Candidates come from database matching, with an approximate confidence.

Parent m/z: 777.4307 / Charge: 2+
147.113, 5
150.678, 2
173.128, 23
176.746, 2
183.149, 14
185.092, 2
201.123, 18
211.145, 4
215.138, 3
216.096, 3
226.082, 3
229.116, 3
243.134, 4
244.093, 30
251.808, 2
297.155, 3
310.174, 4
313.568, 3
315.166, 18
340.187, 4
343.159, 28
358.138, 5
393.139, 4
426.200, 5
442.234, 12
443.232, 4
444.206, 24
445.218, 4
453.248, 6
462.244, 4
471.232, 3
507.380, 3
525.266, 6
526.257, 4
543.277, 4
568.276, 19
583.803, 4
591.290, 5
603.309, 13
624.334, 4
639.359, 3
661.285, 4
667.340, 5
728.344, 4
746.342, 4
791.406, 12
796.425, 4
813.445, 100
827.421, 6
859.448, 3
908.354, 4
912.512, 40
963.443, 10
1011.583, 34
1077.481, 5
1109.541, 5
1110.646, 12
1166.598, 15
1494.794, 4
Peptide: TVNEVVVPINQDVK
Est. probability: 99%
Modifications: none
Chemical formula: C68H116N18O23
Intensity explained: 71%
Backbone bonds with an ion: 8 of 13
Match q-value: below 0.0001
Protein match: Cytochrome c oxidase subunit 2 (B9G79_16890, A0A1Z3NCC6)
Residues: 126-139
Peak labels:
147.113, 5 = y1
150.678, 2 = ?
173.128, 23 = a2
176.746, 2 = ?
183.149, 14 = int. PI-CO
185.092, 2 = ?
201.123, 18 = b2
211.145, 4 = int. PI
215.138, 3 = ?
216.096, 3 = int. NE-CO
226.082, 3 = int. NE-H2O
229.116, 3 = int. EV
243.134, 4 = ?
244.093, 30 = int. NE
251.808, 2 = ?
297.155, 3 = b3-H2O
310.174, 4 = ?
313.568, 3 = ?
315.166, 18 = b3
340.187, 4 = ?
343.159, 28 = int. VNE
358.138, 5 = int. NQD
393.139, 4 = ?
426.200, 5 = b4-H2O
442.234, 12 = ?
443.232, 4 = ?
444.206, 24 = b4
445.218, 4 = ?
453.248, 6 = int. PINQ
462.244, 4 = ?
471.232, 3 = ?
507.380, 3 = ?
525.266, 6 = b5-H2O
526.257, 4 = ?
543.277, 4 = b5
568.276, 19 = ?
583.803, 4 = ?
591.290, 5 = ?
603.309, 13 = y5
624.334, 4 = b6-H2O
639.359, 3 = ?
661.285, 4 = ?
667.340, 5 = int. PINQDV
728.344, 4 = ?
746.342, 4 = ?
791.406, 12 = ?
796.425, 4 = y7-NH3
813.445, 100 = y7
827.421, 6 = ?
859.448, 3 = ?
908.354, 4 = ?
912.512, 40 = y8
963.443, 10 = ?
1011.583, 34 = y9
1077.481, 5 = ?
1109.541, 5 = ?
1110.646, 12 = y10
1166.598, 15 = ?
1494.794, 4 = ?

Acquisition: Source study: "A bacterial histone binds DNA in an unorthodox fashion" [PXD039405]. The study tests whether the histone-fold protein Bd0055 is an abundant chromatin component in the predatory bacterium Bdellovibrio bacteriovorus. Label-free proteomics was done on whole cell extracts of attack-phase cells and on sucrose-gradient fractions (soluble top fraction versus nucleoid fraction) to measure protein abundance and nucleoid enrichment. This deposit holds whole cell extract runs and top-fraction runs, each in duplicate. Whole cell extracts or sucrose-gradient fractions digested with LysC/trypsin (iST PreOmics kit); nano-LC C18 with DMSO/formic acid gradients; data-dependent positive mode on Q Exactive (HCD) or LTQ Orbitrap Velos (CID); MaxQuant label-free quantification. Sample conditions: organism: Bdellovibrio bacteriovorus; material: cells; extract: whole cell extract; method: Q Exactive, HCD, 120 min gradient. Digest: trypsin. Precursors were fragmented using HCD.